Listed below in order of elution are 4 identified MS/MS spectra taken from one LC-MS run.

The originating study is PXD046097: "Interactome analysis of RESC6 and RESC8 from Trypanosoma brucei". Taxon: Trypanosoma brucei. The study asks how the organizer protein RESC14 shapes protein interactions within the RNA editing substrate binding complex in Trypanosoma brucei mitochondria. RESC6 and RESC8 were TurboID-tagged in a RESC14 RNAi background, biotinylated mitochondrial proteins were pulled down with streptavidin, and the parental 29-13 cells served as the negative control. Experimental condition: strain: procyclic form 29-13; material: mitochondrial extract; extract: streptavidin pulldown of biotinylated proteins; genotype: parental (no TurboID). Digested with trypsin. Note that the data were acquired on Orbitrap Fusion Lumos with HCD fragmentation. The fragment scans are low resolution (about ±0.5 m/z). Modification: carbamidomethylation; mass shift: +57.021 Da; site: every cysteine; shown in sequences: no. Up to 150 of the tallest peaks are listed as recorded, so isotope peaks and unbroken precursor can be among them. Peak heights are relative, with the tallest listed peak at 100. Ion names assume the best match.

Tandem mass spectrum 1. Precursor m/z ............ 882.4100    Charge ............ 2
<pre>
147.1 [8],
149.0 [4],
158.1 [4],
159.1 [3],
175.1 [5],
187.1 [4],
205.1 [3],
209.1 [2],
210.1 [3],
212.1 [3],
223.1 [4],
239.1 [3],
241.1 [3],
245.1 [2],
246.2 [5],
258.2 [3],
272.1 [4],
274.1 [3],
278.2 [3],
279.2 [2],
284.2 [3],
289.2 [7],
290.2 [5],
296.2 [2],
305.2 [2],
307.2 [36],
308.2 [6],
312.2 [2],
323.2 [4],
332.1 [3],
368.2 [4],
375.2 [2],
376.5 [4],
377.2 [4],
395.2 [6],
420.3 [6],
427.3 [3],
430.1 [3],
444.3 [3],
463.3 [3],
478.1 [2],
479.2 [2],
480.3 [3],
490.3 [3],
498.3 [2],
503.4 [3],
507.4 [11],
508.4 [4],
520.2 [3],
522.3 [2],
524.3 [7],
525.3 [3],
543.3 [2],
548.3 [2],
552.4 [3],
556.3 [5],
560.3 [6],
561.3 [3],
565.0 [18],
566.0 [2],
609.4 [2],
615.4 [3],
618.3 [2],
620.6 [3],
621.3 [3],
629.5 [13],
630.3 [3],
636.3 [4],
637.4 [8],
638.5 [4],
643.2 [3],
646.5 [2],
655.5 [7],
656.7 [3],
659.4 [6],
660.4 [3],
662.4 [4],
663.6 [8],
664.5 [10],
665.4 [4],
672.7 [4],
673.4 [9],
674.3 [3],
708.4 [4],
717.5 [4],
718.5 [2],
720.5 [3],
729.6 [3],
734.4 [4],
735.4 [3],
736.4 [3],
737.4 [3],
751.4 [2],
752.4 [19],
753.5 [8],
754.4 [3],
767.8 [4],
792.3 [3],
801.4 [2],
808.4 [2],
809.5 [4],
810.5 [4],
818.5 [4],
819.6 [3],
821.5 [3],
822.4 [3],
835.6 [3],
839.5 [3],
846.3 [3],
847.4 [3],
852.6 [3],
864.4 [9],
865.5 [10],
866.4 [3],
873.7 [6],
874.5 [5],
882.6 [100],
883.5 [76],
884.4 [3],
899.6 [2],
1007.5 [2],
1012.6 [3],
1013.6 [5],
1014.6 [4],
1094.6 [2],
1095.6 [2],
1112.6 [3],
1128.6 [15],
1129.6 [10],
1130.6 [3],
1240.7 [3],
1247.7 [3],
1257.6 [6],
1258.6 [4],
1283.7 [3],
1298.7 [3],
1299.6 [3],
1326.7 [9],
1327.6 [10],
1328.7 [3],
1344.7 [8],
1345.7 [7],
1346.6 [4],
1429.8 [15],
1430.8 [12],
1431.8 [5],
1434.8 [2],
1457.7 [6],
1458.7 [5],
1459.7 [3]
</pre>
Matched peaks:
147.1,y1
241.1,b2-17
258.2,b2
289.2,y2-18
307.2,y2
377.2,b3-18
395.2,b3
420.3,y3
490.3,y4-17
524.3,b4
565.0,b9^2
609.4,a5
618.3,y5-18
629.5,b10^2
636.3,y5
637.4,b5
638.5,b5 isotope
751.4,y6
752.4,b6
753.5,b6 isotope
865.5,y7
866.4,y7 isotope
873.7,p-18^2
899.6,b7
1012.6,y8
1013.6,b8
1014.6,b8 isotope
1128.6,b9
1129.6,b9 isotope
1240.7,y10
1257.6,b10
1258.6,b10 isotope
1326.7,b11-18
1327.6,b11-17
1328.7,b11-17 isotope
1344.7,b11
1345.7,b11 isotope
1429.8,a12
1457.7,b12
1458.7,b12 isotope
Putative IDs:
#1 RTHEIDFNDESICK	0.99

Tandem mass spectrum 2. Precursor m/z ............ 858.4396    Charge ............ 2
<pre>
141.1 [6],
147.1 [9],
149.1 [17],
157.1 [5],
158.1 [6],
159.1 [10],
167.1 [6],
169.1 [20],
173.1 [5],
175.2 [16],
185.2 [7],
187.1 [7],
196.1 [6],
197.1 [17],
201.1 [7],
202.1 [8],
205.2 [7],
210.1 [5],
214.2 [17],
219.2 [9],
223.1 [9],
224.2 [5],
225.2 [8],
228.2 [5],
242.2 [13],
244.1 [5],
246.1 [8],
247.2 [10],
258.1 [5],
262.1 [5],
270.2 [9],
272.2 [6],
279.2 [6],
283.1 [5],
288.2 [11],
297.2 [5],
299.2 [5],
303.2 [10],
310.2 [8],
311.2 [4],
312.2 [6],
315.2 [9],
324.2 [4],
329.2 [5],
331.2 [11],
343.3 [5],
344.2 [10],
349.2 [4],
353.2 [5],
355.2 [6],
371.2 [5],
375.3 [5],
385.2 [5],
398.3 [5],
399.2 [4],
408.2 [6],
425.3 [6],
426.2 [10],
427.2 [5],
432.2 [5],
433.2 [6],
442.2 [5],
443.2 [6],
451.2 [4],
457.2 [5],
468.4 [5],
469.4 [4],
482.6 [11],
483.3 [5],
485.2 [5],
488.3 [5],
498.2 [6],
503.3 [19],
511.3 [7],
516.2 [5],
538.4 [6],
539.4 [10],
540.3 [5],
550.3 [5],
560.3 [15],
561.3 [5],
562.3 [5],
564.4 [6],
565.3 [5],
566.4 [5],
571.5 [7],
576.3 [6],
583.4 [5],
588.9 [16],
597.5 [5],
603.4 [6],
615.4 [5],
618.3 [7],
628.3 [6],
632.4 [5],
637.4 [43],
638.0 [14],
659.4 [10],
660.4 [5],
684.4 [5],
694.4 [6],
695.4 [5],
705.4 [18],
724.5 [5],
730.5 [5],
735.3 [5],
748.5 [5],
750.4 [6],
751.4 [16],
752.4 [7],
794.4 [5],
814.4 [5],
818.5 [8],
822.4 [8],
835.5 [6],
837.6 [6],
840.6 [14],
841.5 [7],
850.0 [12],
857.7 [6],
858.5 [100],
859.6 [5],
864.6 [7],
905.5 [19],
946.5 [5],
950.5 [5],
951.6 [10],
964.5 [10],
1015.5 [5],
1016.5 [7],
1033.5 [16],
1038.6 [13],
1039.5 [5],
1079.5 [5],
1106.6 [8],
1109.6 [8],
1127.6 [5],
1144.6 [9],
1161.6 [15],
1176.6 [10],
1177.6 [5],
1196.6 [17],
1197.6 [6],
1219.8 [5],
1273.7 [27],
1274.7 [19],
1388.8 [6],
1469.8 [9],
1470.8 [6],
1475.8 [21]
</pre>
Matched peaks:
147.1,y1
219.2,a2
247.2,b2
310.2,y2
344.2,b3
425.3,b4-18
443.2,b4
576.3,y4
588.9,y10^2
637.4,b6
748.5,b7-18
750.4,y6
837.6,y7
950.5,y8
1079.5,y9
1176.6,y10
1177.6,y10 isotope
1273.7,y11
1274.7,y11 isotope
1469.8,y13
1470.8,y13 isotope
Putative IDs:
#1 FVPVPPELSSSHEYK	0.99

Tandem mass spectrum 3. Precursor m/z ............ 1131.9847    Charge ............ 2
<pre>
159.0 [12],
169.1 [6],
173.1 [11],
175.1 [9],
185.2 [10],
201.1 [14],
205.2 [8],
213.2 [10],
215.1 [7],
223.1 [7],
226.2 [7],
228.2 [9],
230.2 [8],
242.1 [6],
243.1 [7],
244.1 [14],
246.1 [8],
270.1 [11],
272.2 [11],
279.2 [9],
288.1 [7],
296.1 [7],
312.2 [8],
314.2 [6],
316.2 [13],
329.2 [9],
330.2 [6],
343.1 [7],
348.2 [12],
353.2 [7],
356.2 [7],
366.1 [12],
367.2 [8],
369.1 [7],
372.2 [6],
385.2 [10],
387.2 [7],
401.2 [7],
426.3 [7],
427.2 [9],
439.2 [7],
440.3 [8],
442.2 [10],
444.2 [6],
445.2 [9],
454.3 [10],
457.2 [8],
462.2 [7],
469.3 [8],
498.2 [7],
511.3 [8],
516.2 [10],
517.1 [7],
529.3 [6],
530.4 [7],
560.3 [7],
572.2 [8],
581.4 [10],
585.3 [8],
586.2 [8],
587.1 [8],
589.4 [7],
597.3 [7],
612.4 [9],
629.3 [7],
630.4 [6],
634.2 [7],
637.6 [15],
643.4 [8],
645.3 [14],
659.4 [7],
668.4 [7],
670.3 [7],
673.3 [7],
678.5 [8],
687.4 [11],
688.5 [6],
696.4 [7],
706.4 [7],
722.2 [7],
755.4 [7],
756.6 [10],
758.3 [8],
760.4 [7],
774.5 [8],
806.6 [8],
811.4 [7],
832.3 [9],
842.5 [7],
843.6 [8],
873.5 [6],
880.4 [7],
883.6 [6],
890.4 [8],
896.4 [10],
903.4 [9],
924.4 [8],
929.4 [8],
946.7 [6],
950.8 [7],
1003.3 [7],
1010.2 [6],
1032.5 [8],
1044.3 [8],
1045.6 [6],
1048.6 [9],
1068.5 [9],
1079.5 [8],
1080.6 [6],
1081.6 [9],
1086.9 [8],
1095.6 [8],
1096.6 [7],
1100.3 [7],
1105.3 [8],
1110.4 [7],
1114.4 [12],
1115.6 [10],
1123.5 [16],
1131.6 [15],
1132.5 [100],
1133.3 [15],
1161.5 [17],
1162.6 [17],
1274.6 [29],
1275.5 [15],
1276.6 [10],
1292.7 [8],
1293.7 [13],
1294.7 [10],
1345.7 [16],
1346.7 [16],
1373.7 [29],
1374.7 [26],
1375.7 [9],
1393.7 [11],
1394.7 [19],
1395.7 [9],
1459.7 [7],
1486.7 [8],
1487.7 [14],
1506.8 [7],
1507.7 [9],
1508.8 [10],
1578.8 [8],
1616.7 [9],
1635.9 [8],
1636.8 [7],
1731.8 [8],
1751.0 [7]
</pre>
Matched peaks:
244.1,a2
272.2,b2
312.2,b3-17
329.2,b3
444.2,y4-18
462.2,y4
530.4,b5
581.4,b10^2
645.3,b6
774.5,b7
873.5,y8-17
890.4,y8
903.4,b8
1032.5,b9
1161.5,b10
1274.6,b11
1275.5,b11 isotope
1373.7,b12
1374.7,b12 isotope
1486.7,b13
Putative IDs:
#1 RDGSNDEEEELVLEDAEAEN	0.99

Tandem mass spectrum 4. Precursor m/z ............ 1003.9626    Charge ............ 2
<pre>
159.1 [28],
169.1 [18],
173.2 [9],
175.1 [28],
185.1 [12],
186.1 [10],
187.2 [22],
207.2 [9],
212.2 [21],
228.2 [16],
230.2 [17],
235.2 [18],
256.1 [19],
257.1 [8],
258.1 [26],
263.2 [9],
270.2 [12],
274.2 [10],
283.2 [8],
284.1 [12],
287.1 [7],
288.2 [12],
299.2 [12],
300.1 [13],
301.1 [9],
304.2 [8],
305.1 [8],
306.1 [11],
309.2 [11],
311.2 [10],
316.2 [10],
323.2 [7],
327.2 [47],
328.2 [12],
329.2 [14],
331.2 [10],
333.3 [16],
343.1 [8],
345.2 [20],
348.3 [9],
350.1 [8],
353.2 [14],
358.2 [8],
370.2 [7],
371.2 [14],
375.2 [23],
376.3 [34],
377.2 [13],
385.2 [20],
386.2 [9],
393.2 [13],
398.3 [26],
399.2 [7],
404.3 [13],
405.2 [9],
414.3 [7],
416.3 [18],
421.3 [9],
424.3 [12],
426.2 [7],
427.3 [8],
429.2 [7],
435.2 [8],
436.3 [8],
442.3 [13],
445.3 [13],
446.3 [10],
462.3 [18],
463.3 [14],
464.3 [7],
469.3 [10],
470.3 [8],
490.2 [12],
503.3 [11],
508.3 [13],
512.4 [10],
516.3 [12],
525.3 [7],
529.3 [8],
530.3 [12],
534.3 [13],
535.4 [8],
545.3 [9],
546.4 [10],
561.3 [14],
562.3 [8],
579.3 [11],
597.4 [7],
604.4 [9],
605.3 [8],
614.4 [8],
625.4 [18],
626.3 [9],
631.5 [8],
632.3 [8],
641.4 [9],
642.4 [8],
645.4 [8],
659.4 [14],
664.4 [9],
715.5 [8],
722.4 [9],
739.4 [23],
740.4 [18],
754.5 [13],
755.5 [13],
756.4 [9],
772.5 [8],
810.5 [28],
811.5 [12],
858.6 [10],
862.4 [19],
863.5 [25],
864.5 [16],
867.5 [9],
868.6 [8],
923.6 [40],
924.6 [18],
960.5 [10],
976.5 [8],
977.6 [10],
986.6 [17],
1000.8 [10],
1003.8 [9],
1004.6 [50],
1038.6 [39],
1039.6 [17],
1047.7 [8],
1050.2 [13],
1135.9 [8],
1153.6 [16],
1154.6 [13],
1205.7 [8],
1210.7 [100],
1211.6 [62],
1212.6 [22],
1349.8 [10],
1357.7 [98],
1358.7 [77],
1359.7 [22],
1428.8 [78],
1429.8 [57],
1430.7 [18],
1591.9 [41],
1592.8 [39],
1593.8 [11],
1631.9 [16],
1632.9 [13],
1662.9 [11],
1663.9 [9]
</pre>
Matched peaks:
169.1,b2-18
175.1,y1
187.2,b2
230.2,a3
258.1,b3
270.2,y2-18
288.2,y2
327.2,b4-18
345.2,b4
375.2,y3
398.3,b5-18
416.3,b5
462.3,y4
561.3,b6-18
579.3,b6
625.4,y5
626.3,y5 isotope
632.3,b7-18
722.4,y6-17
739.4,y6
810.5,y7
811.5,y7 isotope
923.6,y8
924.6,y8 isotope
1038.6,y9
1039.6,y9 isotope
1153.6,y10
1154.6,y10 isotope
1210.7,y11
1211.6,y11 isotope
1357.7,y12
1358.7,y12 isotope
1428.8,y13
1429.8,y13 isotope
1591.9,y14
1592.8,y14 isotope
1662.9,y15
1663.9,y15 isotope
Putative IDs:
#1 ADASAYAFGDDLANYSSLR	0.99